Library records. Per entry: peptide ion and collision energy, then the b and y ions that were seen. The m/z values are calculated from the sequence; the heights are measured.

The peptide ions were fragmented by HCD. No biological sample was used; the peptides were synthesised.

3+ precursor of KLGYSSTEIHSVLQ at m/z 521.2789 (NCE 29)
> mz[147.076]=100 (y1)
> mz[242.186]=5 (b2)
> mz[260.160]=14 (y2)
> mz[299.208]=2 (b3)
> mz[462.271]=2 (b4)
> mz[549.303]=3 (b5)
> mz[558.788]=18 (b10²⁺)
> mz[602.304]=51 (b11²⁺)
> mz[636.335]=1 (b6)
> mz[651.838]=43 (b12²⁺)
> mz[708.380]=37 (b13²⁺)
> mz[866.425]=4 (b8)
> mz[979.509]=5 (b9)

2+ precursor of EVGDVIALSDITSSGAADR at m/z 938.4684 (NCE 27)
> mz[175.119]=22 (y1)
> mz[401.167]=14 (b4)
> mz[500.235]=35 (b5)
> mz[613.319]=15 (b6)
> mz[663.306]=17 (y7)
> mz[684.356]=20 (b7)
> mz[764.353]=38 (y8)
> mz[824.413]=21 (y17²⁺)
> mz[877.437]=18 (y9)
> mz[992.464]=28 (y10)
> mz[1079.496]=77 (y11)
> mz[1192.580]=57 (y12)
> mz[1263.618]=100 (y13)
> mz[1376.702]=51 (y14)

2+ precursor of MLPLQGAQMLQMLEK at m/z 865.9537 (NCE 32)
> mz[147.113]=20 (y1)
> mz[245.132]=31 (b2)
> mz[276.155]=20 (y2)
> mz[342.185]=16 (b3)
> mz[389.239]=16 (y3)
> mz[455.269]=4 (b4)
> mz[520.280]=24 (y4)
> mz[583.327]=4 (b5)
> mz[638.823]=18 (y11²⁺)
> mz[648.339]=25 (y5)
> mz[695.365]=9 (y12²⁺)
> mz[743.891]=96 (y13²⁺)
> mz[761.423]=28 (y6)
> mz[839.444]=8 (b8)
> mz[892.463]=29 (y7)
> mz[1020.522]=23 (y8)
> mz[1091.559]=20 (y9)
> mz[1148.580]=100 (y10)
> mz[1211.628]=7 (b11)
> mz[1276.639]=42 (y11)
> mz[1389.723]=17 (y12)
> mz[1486.776]=22 (y13)

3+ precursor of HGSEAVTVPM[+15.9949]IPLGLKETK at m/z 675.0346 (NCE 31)
> mz[147.113]=15 (y1)
> mz[195.088]=6 (b2)
> mz[248.160]=9 (y2)
> mz[341.661]=10 (b7²⁺)
> mz[377.203]=4 (y3)
> mz[391.196]=6 (b8²⁺)
> mz[411.162]=3 (b4)
> mz[439.722]=5 (b9²⁺)
> mz[443.274]=22 (y8²⁺)
> mz[482.199]=13 (b5)
> mz[505.298]=7 (y4)
> mz[573.334]=4 (y10²⁺)
> mz[581.268]=27 (b6)
> mz[621.860]=75 (y11²⁺)
> mz[674.850]=55 (b13²⁺)
> mz[682.315]=37 (b7)
> mz[703.361]=3 (b14²⁺)
> mz[781.384]=56 (b8)
> mz[788.488]=5 (y7)
> mz[885.540]=100 (y8)
> mz[998.624]=13 (y9)
> mz[1025.472]=14 (b10)
> mz[1138.556]=4 (b11)
> mz[1145.660]=4 (y10)
> mz[1242.713]=28 (y11)

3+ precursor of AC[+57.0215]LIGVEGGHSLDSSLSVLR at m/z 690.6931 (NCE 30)
> mz[175.119]=18 (y1)
> mz[232.075]=13 (b2)
> mz[288.203]=9 (y2)
> mz[345.159]=76 (b3)
> mz[458.243]=4 (b4)
> mz[474.303]=8 (y4)
> mz[607.330]=11 (y11²⁺)
> mz[664.352]=16 (y13²⁺)
> mz[674.420]=5 (y6)
> mz[728.873]=26 (y14²⁺)
> mz[761.452]=19 (y7)
> mz[778.407]=16 (y15²⁺)
> mz[806.918]=100 (y16²⁺)
> mz[863.460]=30 (y17²⁺)
> mz[876.479]=20 (y8)
> mz[989.563]=15 (y9)
> mz[1076.595]=21 (y10)
> mz[1213.654]=9 (y11)
> mz[1327.696]=5 (y13)
> mz[1456.739]=6 (y14)

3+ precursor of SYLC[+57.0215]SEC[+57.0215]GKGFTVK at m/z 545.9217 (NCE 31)
> mz[147.113]=26 (y1)
> mz[246.181]=8 (y2)
> mz[251.103]=53 (b2)
> mz[276.163]=2 (y5²⁺)
> mz[347.229]=5 (y3)
> mz[364.187]=6 (b3)
> mz[448.737]=5 (y8²⁺)
> mz[513.258]=7 (y9²⁺)
> mz[551.319]=13 (y5)
> mz[556.774]=36 (y10²⁺)
> mz[636.789]=100 (y11²⁺)
> mz[679.414]=2 (y6)
> mz[693.331]=86 (y12²⁺)
> mz[736.435]=11 (y7)
> mz[774.863]=3 (y13²⁺)
> mz[896.466]=16 (y8)
> mz[1025.508]=7 (y9)
> mz[1112.541]=23 (y10)

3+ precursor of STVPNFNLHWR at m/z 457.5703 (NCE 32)
> mz[175.119]=19 (y1)
> mz[189.087]=38 (b2)
> mz[249.632]=5 (y3²⁺)
> mz[288.155]=1 (b3)
> mz[306.174]=2 (y4²⁺)
> mz[361.198]=36 (y2)
> mz[363.196]=3 (y5²⁺)
> mz[436.730]=11 (y6²⁺)
> mz[493.751]=26 (y7²⁺)
> mz[498.257]=44 (y3)
> mz[499.251]=11 (b5)
> mz[542.278]=100 (y8²⁺)
> mz[591.812]=7 (y9²⁺)
> mz[611.341]=26 (y4)
> mz[725.384]=41 (y5)
> mz[872.453]=61 (y6)
> mz[873.446]=23 (b8)
> mz[986.495]=55 (y7)
> mz[1083.548]=6 (y8)

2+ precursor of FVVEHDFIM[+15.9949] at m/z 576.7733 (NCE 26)
> mz[166.053]=100 (y1)
> mz[247.144]=30 (b2)
> mz[279.137]=24 (y2)
> mz[346.213]=2 (b3)
> mz[426.206]=1 (y3)
> mz[437.708]=2 (b7²⁺)
> mz[453.705]=2 (y7²⁺)
> mz[475.255]=1 (b4)
> mz[494.250]=1 (b8²⁺)
> mz[503.239]=1 (y8²⁺)
> mz[541.233]=1 (y4)
> mz[612.314]=4 (b5)
> mz[678.292]=6 (y5)
> mz[727.341]=9 (b6)
> mz[807.334]=9 (y6)
> mz[874.409]=46 (b7)
> mz[906.403]=74 (y7)
> mz[987.493]=78 (b8)
> mz[1005.471]=7 (y8)

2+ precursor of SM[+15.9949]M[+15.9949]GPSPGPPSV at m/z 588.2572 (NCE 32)
> mz[118.086]=16 (y1)
> mz[205.118]=5 (y2)
> mz[235.075]=17 (b2)
> mz[302.171]=40 (y3)
> mz[382.110]=11 (b3)
> mz[399.224]=100 (y4)
> mz[439.132]=12 (b4)
> mz[456.245]=9 (y5)
> mz[536.184]=3 (b5)
> mz[553.298]=56 (y6)
> mz[623.216]=15 (b6)
> mz[640.330]=4 (y7)
> mz[737.383]=4 (y8)
> mz[777.291]=38 (b8)
> mz[794.404]=8 (y9)
> mz[874.343]=3 (b9)

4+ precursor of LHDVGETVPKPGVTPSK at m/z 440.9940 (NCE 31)
> mz[147.113]=16 (y1)
> mz[166.102]=3 (y3²⁺)
> mz[216.626]=3 (y4²⁺)
> mz[234.145]=6 (y2)
> mz[251.150]=20 (b2)
> mz[304.183]=4 (y9³⁺)
> mz[331.198]=29 (y3)
> mz[343.198]=13 (y7²⁺)
> mz[366.177]=21 (b3)
> mz[376.682]=5 (b7²⁺)
> mz[407.245]=8 (y8²⁺)
> mz[426.217]=3 (b8²⁺)
> mz[432.245]=13 (y4)
> mz[455.771]=63 (y9²⁺)
> mz[465.246]=13 (b4)
> mz[505.306]=5 (y10²⁺)
> mz[522.267]=15 (b5)
> mz[555.830]=8 (y11²⁺)
> mz[588.335]=6 (y6)
> mz[651.310]=18 (b6)
> mz[685.388]=100 (y7)
> mz[752.357]=23 (b7)
> mz[813.483]=3 (y8)
> mz[910.536]=6 (y9)

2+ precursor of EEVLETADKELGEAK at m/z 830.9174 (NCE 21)
> mz[147.113]=19 (y1)
> mz[218.150]=96 (y2)
> mz[259.092]=18 (b2)
> mz[358.161]=57 (b3)
> mz[404.214]=41 (y4)
> mz[471.245]=13 (b4)
> mz[517.298]=17 (y5)
> mz[600.288]=38 (b5)
> mz[646.341]=17 (y6)
> mz[652.341]=77 (y12²⁺)
> mz[701.875]=100 (y13²⁺)
> mz[722.346]=14 (b13²⁺)
> mz[757.865]=13 (b14²⁺)
> mz[766.396]=17 (y14²⁺)
> mz[774.436]=81 (y7)
> mz[887.399]=57 (b8)
> mz[889.463]=38 (y8)
> mz[960.500]=47 (y9)
> mz[1061.547]=86 (y10)
> mz[1144.537]=13 (b10)
> mz[1190.590]=70 (y11)
> mz[1443.685]=52 (b13)
> mz[1514.722]=17 (b14)

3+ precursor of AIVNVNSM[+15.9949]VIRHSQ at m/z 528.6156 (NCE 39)
> mz[147.076]=23 (y1)
> mz[185.128]=100 (b2)
> mz[234.108]=28 (y2)
> mz[284.197]=7 (b3)
> mz[370.214]=2 (y6²⁺)
> mz[371.167]=24 (y3)
> mz[398.240]=1 (b4)
> mz[443.732]=2 (y7²⁺)
> mz[487.248]=14 (y8²⁺)
> mz[527.268]=54 (y4)
> mz[544.269]=14 (y9²⁺)
> mz[593.803]=9 (y10²⁺)
> mz[640.353]=52 (y5)
> mz[650.825]=11 (y11²⁺)
> mz[700.359]=5 (y12²⁺)
> mz[739.421]=41 (y6)
> mz[886.456]=11 (y7)
> mz[973.488]=18 (y8)
> mz[1087.531]=24 (y9)
> mz[1186.600]=4 (y10)

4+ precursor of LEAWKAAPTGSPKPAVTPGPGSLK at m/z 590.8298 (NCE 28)
> mz[147.113]=2 (y1)
> mz[243.134]=36 (b2)
> mz[251.155]=5 (y5²⁺)
> mz[260.197]=1 (y2)
> mz[314.171]=8 (b3)
> mz[328.192]=88 (y7²⁺)
> mz[350.195]=1 (b6²⁺)
> mz[378.716]=18 (y8²⁺)
> mz[385.713]=3 (b7²⁺)
> mz[404.250]=1 (y4)
> mz[434.240]=2 (b8²⁺)
> mz[484.764]=2 (b9²⁺)
> mz[500.250]=4 (b4)
> mz[501.303]=13 (y5)
> mz[502.609]=1 (b15³⁺)
> mz[512.295]=5 (y11²⁺)
> mz[513.274]=1 (b10²⁺)
> mz[530.966]=11 (y17³⁺)
> mz[535.631]=3 (b16³⁺)
> mz[554.646]=2 (y18³⁺)
> mz[556.790]=1 (b11²⁺)
> mz[558.325]=18 (y6)
> mz[569.314]=7 (b17³⁺)
> mz[621.023]=7 (y20³⁺)
> mz[624.869]=4 (y13²⁺)
> mz[628.345]=2 (b5)
> mz[655.377]=100 (y7)
> mz[668.385]=3 (y14²⁺)
> mz[669.364]=1 (b13²⁺)
> mz[683.049]=5 (y21³⁺)
> mz[696.896]=9 (y15²⁺)
> mz[699.382]=5 (b6)
> mz[706.728]=42 (y22³⁺)
> mz[747.420]=6 (y16²⁺)
> mz[749.743]=14 (y23³⁺)
> mz[753.409]=13 (b15²⁺)
> mz[756.425]=8 (y8)
> mz[770.420]=24 (b7)
> mz[795.946]=10 (y17²⁺)
> mz[802.943]=28 (b16²⁺)
> mz[831.465]=5 (y18²⁺)
> mz[853.467]=14 (b17²⁺)
> mz[855.493]=1 (y9)
> mz[866.983]=7 (y19²⁺)
> mz[867.472]=8 (b8)
> mz[931.031]=3 (y20²⁺)
> mz[968.520]=2 (b9)
> mz[1007.541]=1 (b21²⁺)
> mz[1023.583]=5 (y11)
> mz[1025.542]=3 (b10)
> mz[1112.573]=5 (b11)

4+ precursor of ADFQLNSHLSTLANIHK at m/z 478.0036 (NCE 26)
> mz[147.113]=6 (y1)
> mz[187.071]=38 (b2)
> mz[256.153]=2 (y4²⁺)
> mz[266.161]=6 (y7³⁺)
> mz[284.172]=13 (y2)
> mz[291.672]=6 (y5²⁺)
> mz[334.140]=2 (b3)
> mz[348.214]=2 (y6²⁺)
> mz[397.256]=3 (y3)
> mz[398.737]=2 (y7²⁺)
> mz[445.577]=10 (y12³⁺)
> mz[462.198]=2 (b4)
> mz[483.272]=31 (y13³⁺)
> mz[498.795]=3 (y9²⁺)
> mz[511.299]=18 (y4)
> mz[525.958]=7 (y14³⁺)
> mz[567.325]=13 (y10²⁺)
> mz[574.981]=32 (y15³⁺)
> mz[582.336]=37 (y5)
> mz[610.841]=16 (y11²⁺)
> mz[613.323]=6 (y16³⁺)
> mz[667.862]=38 (y12²⁺)
> mz[695.420]=11 (y6)
> mz[724.404]=100 (y13²⁺)
> mz[788.434]=22 (y14²⁺)
> mz[796.468]=13 (y7)
> mz[883.500]=20 (y8)
> mz[996.584]=9 (y9)